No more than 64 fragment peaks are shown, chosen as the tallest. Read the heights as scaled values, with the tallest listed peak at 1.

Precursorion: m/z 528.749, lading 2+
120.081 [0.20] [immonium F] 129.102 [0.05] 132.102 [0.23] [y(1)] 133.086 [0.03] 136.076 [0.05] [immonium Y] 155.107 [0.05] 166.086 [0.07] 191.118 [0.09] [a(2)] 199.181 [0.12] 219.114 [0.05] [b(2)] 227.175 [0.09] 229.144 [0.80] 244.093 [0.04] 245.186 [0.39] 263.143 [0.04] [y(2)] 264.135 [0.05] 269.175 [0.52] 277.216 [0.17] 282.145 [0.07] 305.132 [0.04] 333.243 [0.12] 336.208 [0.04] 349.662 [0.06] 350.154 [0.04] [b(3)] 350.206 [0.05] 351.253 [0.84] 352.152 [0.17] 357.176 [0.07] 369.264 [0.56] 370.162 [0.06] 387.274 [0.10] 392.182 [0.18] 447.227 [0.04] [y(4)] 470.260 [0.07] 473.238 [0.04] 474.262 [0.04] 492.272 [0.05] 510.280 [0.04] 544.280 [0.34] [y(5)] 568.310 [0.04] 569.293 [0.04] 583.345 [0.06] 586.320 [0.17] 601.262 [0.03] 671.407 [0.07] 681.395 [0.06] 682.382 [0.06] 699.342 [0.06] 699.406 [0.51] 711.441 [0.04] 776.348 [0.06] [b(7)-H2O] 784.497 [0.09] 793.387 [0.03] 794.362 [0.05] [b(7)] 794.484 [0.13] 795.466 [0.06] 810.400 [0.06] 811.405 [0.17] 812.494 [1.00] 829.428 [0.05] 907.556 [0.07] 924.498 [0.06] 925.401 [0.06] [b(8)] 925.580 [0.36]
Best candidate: FAMYPPSMI (very likely, 90%)
Modifications: none
Backbone bonds with an ion: 6 of 8
Neutral mass: 1055.483 Da
Stretches of unproven order: F1-A2, P6-S7

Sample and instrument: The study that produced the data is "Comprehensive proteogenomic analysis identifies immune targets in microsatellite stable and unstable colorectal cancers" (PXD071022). Species sampled: Homo sapiens. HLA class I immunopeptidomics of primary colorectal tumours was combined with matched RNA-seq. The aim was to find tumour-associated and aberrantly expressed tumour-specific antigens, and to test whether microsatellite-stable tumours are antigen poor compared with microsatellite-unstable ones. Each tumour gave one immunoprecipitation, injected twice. Sample conditions: material: primary tumor tissue (colon); clinical group: colorectal adenocarcinoma; extract: HLA class I peptides (W6/32 immunoprecipitation). The peptides went into the measurement without being digested by a protease. Acquisition instrument: Orbitrap Ascend.